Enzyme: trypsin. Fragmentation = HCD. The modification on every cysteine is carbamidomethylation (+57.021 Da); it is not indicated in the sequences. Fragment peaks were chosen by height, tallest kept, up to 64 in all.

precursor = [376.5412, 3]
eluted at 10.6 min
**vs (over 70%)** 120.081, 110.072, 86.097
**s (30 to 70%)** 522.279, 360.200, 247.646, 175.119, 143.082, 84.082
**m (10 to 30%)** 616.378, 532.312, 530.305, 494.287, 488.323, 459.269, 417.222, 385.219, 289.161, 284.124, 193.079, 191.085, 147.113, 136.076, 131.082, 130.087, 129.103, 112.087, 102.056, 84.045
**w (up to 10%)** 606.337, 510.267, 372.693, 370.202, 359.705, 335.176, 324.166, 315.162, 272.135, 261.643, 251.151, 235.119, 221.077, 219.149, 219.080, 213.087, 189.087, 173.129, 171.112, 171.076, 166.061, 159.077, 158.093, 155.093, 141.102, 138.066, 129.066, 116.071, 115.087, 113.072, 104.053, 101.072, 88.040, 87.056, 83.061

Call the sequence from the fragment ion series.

In neutral form, the 3+ precursor at m/z 376.5412 has a mass of 1126.602 Da.

In the y series, reading runs from the C-terminus and begins at water plus a proton (19.018):
y1 175.119: +156.101 = R
y2 289.161: +114.042 = N
y3 360.200: +71.039 = A
y4 459.269: +99.069 = V
y5 606.337: +147.068 = F
Last y ion to MH+: 521.27 = residues left unassigned

For the b series, read from the N-terminus and start from a proton (1.007):
b 385.219: +384.212 = residues left unassigned
b 522.279: +137.060 = H

Sequence with mass gaps: <gap 384.212>HFVANR.

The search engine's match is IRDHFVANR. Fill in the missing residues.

IRD weighs 384.212, for the gap of 384.212.
Calculated mass 1126.600 Da; observed 1126.602 Da.

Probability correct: 0.99
Marked peaks: 86.097 = Imm-L/I; 87.056 = Imm-N; 88.040 = Imm-D; 110.072 = Imm-H; 112.087 = Imm-R-NH3; 120.081 = Imm-F; 158.093 = y1-NH3+; 171.112 = internal VA; 175.119 = y1+; 261.643 = b4++; 272.135 = y2-NH3+; 289.161 = y2+; 335.176 = b5++; 360.200 = y3+; 385.219 = b3+; 459.269 = y4+; 494.287 = a4+; 522.279 = b4+; 606.337 = y5+